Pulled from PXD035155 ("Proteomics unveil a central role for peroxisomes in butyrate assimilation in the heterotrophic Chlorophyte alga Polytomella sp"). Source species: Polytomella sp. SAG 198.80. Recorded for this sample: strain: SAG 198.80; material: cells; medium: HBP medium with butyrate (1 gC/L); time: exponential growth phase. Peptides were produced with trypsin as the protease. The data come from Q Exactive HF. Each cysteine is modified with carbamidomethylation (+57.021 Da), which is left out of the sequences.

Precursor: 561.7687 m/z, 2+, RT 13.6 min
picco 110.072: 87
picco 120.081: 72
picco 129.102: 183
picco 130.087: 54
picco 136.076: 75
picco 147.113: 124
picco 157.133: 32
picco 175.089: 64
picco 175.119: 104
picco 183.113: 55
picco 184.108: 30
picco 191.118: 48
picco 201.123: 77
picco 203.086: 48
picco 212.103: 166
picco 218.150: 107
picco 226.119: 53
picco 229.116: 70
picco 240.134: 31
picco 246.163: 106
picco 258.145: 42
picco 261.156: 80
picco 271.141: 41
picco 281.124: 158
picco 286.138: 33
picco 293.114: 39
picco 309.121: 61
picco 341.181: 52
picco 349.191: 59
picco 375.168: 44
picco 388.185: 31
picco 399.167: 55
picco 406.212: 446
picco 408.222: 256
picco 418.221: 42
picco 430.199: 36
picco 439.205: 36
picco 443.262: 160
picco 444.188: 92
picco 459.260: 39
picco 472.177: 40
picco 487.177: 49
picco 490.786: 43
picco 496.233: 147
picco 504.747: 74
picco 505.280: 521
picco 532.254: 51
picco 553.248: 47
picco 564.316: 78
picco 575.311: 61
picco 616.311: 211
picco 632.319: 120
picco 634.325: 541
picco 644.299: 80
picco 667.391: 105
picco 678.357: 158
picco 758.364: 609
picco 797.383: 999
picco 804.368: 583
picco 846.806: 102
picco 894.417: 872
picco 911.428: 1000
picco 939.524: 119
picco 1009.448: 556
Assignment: GGPNYEVGMAK - 0.99
Modified residues: none
Molecular formula: C48H75N13O16S
Mass error: +4.7 ppm
Matched intensity: 49%
Neutral mass: 1121.523 Da
Residues whose order the peaks leave open: none
Fragment annotation:
ion	m/z
y1-H2O	129.102
y1-NH3	130.087
imm(Y)	136.076
y1	147.113
internal MA-CO	175.089
a3	184.108
y2-NH3	201.123
internal MA	203.086
b3	212.103
y2	218.150
internal EV	229.116
internal EVG	286.138
internal YE	293.114
b4-NH3	309.121
y3	349.191
internal PNY	375.168
y4	406.212
y9-NH3(2+)	496.233
y9(2+)	504.747
y5	505.280
p-NH3(2+)	553.248
y6-H2O	616.311
y6	634.325
y7	797.383
y8	911.428